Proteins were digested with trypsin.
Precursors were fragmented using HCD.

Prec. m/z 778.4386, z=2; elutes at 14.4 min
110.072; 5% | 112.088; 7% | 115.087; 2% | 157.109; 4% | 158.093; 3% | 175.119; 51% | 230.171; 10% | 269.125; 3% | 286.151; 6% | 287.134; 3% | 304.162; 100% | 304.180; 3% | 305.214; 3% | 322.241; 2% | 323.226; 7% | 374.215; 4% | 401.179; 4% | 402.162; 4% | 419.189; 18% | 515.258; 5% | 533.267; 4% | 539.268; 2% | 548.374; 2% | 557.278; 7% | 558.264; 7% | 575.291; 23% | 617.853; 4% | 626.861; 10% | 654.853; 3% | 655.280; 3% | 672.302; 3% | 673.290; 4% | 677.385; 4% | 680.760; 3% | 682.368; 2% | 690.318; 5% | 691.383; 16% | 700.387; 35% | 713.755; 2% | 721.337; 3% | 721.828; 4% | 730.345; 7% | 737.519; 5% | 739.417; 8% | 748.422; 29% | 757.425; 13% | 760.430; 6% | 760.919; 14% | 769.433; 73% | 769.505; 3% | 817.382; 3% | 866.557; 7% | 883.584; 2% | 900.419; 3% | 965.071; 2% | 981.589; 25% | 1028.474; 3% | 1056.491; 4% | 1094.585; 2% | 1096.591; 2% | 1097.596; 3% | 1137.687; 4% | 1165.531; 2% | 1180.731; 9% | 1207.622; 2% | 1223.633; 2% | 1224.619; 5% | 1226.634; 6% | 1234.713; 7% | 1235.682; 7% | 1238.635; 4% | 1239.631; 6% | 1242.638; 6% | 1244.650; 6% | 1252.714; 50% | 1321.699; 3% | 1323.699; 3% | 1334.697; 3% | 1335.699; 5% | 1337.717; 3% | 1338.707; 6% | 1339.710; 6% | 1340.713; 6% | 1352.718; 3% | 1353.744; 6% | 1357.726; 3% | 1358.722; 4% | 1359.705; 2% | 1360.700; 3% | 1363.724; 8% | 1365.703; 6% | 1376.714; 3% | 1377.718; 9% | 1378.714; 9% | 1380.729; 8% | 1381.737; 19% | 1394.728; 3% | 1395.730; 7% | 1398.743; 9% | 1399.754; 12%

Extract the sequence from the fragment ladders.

The precursor sits at m/z 778.4386 with charge 2+, so the neutral mass is 1554.863 Da.

y ions: C-terminus first, starting mass water plus a proton (19.018):
y1 175.119: +156.101 = R
y2 304.162: +129.043 = E
y3 419.189: +115.027 = D
y4 575.291: +156.102 = R
y5 690.318: +115.027 = D
From the end of the y ladder to the whole peptide (MH+): 865.55 = maybe E + K(+304.21), after taking off the terminal +304.21; order not shown

The b ions, taken from the N-terminus, build up from a proton (1.007):
b1 737.519: +736.512 = K(+304.21) with the terminal +304.21
b2 866.557: +129.038 = E
b3 981.589: +115.032 = D
b4 1137.687: +156.098 = R
b5 1252.714: +115.027 = D
Delta (MH+ - H2O - last b): 285.15 = maybe E + R, or V + W; order not shown

Spectrum assigned to [+304.2071]-K[+304.2071]EDRDER (calc. 1554.861 Da).

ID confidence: 99%
Interpreted peaks: y(1) at 175.119; y(2) at 304.162; y(3) at 419.189; y(4) at 575.291; y(5) at 690.318; b(1) at 737.519; b(2) at 866.557; b(3) at 981.589; b(4) at 1137.687; b(5) at 1252.714; b(5)²⁺ at 626.861; b(6)²⁺ at 691.383; y(1)-H2O at 157.109; y(1)-NH3 at 158.093; y(2)-H2O at 286.151; y(2)-NH3 at 287.134; y(3)-H2O at 401.179; y(3)-NH3 at 402.162; y(4)-H2O at 557.278; y(4)-NH3 at 558.264; y(5)-H2O at 672.302; y(5)-NH3 at 673.290; b(5)-H2O at 1234.713; b(5)-NH3 at 1235.682; b(5)-H2O²⁺ at 617.853; parent-H2O²⁺ at 769.433; Imm-R-NH3 at 112.088; cleaved tag at 305.214